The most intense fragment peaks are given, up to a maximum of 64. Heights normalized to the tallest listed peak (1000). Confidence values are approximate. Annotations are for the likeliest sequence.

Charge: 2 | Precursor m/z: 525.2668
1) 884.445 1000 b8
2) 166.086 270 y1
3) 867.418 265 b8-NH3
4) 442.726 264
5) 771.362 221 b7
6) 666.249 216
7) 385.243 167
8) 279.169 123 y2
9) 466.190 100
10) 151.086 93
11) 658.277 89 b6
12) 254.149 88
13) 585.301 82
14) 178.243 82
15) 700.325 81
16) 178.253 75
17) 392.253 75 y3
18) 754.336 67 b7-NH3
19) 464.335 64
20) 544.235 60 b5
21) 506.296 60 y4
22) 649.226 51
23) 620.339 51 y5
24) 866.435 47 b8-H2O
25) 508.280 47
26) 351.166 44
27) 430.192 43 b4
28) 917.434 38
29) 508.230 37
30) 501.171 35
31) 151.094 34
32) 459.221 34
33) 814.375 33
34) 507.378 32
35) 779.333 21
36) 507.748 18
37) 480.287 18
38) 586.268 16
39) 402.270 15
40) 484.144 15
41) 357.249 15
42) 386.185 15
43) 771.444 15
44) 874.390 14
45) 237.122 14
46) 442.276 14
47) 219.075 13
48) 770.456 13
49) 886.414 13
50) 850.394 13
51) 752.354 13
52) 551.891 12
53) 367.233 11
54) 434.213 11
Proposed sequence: NSDLNNLLF - 99%
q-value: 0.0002; Protein: Rho-related BTB domain-containing protein 3 (RHOBTB3, O94955); Residues: 241-249; Protein's organism: Homo sapiens; Stretches of unproven order: N1-L4

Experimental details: Sample: Homo sapiens. The sample: material: CD34-enriched hematopoietic progenitor cells from mobilized blood; clinical group: benign (no hematological malignancy); extract: HLA class I peptides (W6/32 immunoaffinity); method: nano-LC-MS/MS, Orbitrap Fusion Lumos, CID, positive. Was there a digestion step? No, the peptides were measured without protease treatment. Fragmentation was done with CID.